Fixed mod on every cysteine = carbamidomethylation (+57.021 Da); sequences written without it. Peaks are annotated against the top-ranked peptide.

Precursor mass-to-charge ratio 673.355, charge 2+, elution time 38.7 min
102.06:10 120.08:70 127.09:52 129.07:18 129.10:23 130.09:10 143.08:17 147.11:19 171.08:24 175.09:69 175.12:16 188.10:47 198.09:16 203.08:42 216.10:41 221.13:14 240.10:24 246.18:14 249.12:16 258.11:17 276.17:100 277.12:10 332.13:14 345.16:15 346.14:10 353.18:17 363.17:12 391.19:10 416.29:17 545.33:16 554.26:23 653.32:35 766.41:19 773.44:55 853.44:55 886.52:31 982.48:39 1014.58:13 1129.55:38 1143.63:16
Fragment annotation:
147.11 y(1)
246.18 y(2)
416.29 y(4)
545.33 y(5)
773.44 y(7)
886.52 y(8)
1014.58 y(9)
1143.63 y(10)
203.08 b(2)
332.13 b(3)
129.10 y(1)-H2O
130.09 y(1)-NH3
175.09 a(2)
102.06 imm E
Candidate: AMEQLVEEGLVK [99%]
Modifications: none
Chemical formula: C58H100N14O20S
Theoretical neutral mass: 1344.6959 Da
Protein's organism: Giardia duodenalis
Neutral mass: 1344.695 Da
Order not fixed by the main ion series: A1-M2, V6-E7, G9-L10
Likely interfering peptide: NTFESLVYDTR, charge 2, m/z 672.82; its peaks: y(1) 175.12, b(2) 216.10, y(2) 276.17, b(3) 363.17, y(3) 391.19, y(4) 554.26, y(5) 653.32, y(6) 766.41, y(7) 853.44, y(8) 982.48, y(9) 1129.55

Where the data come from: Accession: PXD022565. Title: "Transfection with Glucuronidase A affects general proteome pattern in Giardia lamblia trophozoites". Source species: Giardia duodenalis assemblage B. Recorded for this sample: strain: WBC6; material: trophozoites; genotype: wild type (untransfected); medium: modified TYI-S-33. The peptides come from proteins digested with trypsin. Recorded with HCD fragmentation (instrument: Q Exactive HF).